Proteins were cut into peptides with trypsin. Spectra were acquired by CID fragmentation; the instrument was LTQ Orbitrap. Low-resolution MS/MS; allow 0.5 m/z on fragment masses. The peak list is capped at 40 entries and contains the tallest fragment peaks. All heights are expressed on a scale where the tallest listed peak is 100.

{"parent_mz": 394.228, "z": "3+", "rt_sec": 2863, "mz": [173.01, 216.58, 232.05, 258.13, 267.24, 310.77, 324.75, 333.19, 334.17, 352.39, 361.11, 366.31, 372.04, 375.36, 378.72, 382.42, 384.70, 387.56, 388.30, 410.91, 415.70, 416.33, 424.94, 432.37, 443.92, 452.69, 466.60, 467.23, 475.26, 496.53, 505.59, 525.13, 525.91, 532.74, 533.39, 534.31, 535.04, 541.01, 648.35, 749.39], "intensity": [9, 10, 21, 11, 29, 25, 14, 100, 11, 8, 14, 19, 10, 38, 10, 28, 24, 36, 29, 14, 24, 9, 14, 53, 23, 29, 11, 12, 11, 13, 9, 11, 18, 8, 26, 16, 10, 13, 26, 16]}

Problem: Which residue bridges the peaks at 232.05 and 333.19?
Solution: The step is 101.14; threonine (T) has residue mass 101.05 and matches it.

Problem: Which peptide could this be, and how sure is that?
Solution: LYKGSVTVTGR
Reliability: 0.99

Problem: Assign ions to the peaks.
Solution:
y2	232.05
y3	333.19
y4	432.37
y5	533.39
y5 2+	267.24
y9 2+	452.69
b6	648.35
b6 2+	324.75
b7	749.39
b7 2+	375.36
b8 2+	424.94
b9 2+	475.26
b7-H2O 2+	366.31

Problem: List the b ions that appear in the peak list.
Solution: b6, b7, b8 and b9.